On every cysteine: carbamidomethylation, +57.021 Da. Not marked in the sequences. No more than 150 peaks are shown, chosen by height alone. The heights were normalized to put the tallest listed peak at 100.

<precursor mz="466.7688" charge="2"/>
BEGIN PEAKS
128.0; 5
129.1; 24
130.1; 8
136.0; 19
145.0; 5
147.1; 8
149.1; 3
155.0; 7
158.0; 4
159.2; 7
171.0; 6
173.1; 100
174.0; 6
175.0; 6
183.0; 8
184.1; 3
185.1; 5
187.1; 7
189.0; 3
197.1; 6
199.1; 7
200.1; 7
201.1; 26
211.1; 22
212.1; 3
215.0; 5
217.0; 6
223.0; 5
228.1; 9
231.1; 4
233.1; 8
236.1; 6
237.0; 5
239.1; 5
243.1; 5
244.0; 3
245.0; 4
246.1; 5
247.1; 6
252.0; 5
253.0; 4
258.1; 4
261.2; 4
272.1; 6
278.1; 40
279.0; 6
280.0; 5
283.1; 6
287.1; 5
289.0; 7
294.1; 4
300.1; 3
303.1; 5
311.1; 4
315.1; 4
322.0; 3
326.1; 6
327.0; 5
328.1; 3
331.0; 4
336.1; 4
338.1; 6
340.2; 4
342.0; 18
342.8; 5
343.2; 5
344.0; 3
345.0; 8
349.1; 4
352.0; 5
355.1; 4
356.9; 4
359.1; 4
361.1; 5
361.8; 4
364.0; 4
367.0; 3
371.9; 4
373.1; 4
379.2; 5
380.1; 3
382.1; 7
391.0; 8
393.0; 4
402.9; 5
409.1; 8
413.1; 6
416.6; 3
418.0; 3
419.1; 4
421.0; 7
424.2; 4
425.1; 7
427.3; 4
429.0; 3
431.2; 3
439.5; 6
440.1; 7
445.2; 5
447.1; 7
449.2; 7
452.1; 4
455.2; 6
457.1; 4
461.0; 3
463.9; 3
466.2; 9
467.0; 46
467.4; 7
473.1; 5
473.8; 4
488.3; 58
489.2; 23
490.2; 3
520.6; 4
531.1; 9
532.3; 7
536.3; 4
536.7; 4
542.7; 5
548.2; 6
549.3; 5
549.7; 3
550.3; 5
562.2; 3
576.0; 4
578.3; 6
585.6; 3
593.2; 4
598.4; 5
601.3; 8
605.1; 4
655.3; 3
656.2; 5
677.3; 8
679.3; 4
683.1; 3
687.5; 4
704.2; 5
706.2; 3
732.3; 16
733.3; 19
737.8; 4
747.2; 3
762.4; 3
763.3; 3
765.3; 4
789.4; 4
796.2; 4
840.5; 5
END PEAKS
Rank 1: TVMLPIMK (0.99)
Modifications: none | Molecular formula: C42H77N9O10S2 | Precursor error: -0.5 ppm | Share of listed intensity explained: 29% | Organism: Trichodesmium erythraeum | Order not shown by the fragments: T1-V2, P5-I6
Peak identities: 129.1: y1-H2O+ | 147.1: y1+ | 173.1: a2+ | 183.0: b2-H2O+ | 201.1: b2+ | 278.1: y2+ | 445.2: b4+ | 488.3: y4+ | 489.2: y4+ 13C | 601.3: y5+ | 732.3: y6+

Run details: The sample material stems from Trichodesmium erythraeum IMS101. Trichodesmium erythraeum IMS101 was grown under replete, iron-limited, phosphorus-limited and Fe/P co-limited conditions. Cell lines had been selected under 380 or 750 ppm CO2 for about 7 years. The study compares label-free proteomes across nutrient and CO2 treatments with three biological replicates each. Sample conditions: strain: IMS101. Protein cleavage by trypsin. Measurements were performed with Orbitrap Fusion as the instrument. Fragments were measured at unit resolution, so match them within 0.5 m/z.